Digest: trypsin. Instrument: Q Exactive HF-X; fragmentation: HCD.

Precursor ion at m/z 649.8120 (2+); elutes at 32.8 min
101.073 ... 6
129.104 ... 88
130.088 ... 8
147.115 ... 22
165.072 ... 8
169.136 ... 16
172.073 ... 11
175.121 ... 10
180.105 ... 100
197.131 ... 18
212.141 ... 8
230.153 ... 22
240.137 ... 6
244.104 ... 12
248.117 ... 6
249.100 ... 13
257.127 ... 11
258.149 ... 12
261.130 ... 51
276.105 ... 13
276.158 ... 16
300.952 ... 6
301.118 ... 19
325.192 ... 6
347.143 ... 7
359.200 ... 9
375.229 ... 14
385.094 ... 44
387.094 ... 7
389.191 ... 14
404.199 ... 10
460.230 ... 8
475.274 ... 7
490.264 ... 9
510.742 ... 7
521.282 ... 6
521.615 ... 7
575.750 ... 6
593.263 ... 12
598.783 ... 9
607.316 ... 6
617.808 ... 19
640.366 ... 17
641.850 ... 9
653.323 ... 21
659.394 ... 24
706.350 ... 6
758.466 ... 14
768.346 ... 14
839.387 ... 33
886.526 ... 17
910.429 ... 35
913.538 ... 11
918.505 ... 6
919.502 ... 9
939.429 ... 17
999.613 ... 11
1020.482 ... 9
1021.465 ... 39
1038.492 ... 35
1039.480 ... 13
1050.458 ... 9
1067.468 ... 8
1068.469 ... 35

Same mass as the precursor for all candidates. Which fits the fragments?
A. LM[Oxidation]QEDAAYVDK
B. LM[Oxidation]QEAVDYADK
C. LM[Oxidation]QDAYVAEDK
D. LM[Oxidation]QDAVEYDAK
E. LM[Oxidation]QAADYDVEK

It is E, LM[Oxidation]QAADYDVEK. Matched ions (b and y): 6 for A, 6 for B, 6 for C, 6 for D and 12 for E.

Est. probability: 99%
Ions assigned:
101.073: imm(Q)
129.104: y1-H2O
130.088: y1-NH3
147.115: y1
197.131: b2-CH4SO
258.149: y2-H2O
261.130: b2
276.158: y2
325.192: b3-CH4SO
347.143: internal-M[Oxidation]QA
375.229: y3
389.191: b3
460.230: b4
490.264: y4
510.742: y9-H2O²⁺
593.263: y10²⁺
617.808: parent-CH4SO²⁺
653.323: y5
768.346: y6
839.387: y7
910.429: y8
1020.482: y9-H2O
1021.465: y9-NH3
1038.492: y9
Likely co-fragmented peptide: NGEIQVGEVAKR/2 at m/z 650.36, with b2 172.073, y1 175.121, b3 301.118, y6 659.394, y7 758.466, y8 886.526, y9 999.613